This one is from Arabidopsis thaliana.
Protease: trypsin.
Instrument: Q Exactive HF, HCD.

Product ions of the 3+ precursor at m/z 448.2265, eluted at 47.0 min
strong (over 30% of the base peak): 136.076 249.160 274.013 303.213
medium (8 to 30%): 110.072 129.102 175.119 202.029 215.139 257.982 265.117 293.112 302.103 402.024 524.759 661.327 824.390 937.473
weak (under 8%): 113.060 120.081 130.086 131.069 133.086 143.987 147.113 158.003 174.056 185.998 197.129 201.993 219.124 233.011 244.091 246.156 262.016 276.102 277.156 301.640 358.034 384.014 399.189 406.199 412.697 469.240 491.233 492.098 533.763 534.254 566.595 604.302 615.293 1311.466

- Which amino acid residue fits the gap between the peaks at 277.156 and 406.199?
  Taking the difference yields 129.043, in agreement with glutamate (E), residue mass 129.043.

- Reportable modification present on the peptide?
  Nope.

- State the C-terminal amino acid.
  R, arginine.

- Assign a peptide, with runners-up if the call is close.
  1. IYELYNEDKR: secure, 99%

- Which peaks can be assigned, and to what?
  136.076 [imm. Y]; 175.119 [y1]; 244.091 [internal NE]; 249.160 [a2]; 265.117 [internal YE-CO]; 277.156 [b2]; 293.112 [internal YE]; 303.213 [y2]; 406.199 [b3]; 412.697 [y6++]; 469.240 [y7++]; 524.759 [y8-H2O++]; 533.763 [y8++]; 615.293 [y9++]; 661.327 [y5]; 824.390 [y6]; 937.473 [y7]

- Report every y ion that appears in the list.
  y1, y2, y5, y6, y7, y8 and y9.

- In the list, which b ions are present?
  b2 and b3.